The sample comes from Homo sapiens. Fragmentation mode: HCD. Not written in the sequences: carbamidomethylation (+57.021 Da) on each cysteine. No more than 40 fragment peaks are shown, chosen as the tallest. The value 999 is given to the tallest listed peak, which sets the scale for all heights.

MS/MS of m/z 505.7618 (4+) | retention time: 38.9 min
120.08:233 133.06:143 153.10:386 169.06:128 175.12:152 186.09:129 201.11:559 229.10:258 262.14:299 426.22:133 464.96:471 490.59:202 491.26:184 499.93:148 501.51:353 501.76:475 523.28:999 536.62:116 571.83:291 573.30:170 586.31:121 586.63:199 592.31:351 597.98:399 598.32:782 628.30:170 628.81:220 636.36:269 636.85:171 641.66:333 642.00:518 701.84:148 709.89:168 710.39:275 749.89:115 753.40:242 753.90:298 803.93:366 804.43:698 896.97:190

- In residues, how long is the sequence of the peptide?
  Peptide length = 17 residues.

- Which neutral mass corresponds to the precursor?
  First m/z − 1.00728, then × 4: 2019.018 Da.

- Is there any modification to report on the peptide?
  No modifications to list.

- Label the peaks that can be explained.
  175.12 y1 +R, 426.22 y3 +NH, 523.28 y4 +P, 262.14 y4^2, 636.36 y5 +L, 571.83 y9^2, 709.89 y11^2 +FE, 753.40 y12^2 +S, 803.93 y13^2 +T, 597.98 y15^3 +GQ, 641.66 y16^3 +M, 229.10 b2 +PM, 628.81 b11^2, 499.93 b13^3 +QL, 201.11 a2, 501.51 parent-17^4, 186.09 int. GQ, 120.08 imm(F), 501.76 parent-17^4 M+1, 598.32 y15^3 M+1, 642.00 y16^3 M+1, 710.39 y11^2 M+1, 753.90 y12^2 M+1, 804.43 y13^2 M+1

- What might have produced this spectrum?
  * PMGQTSFEHLKQLPNHR | 99%

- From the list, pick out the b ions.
  b2, b11 and b13.

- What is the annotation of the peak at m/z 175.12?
  For m/z 175.12, the assignment is y1: the last residue (R), charge 1+.

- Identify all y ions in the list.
  y1, y3, y4, y5, y9, y11, y12, y13, y15 and y16.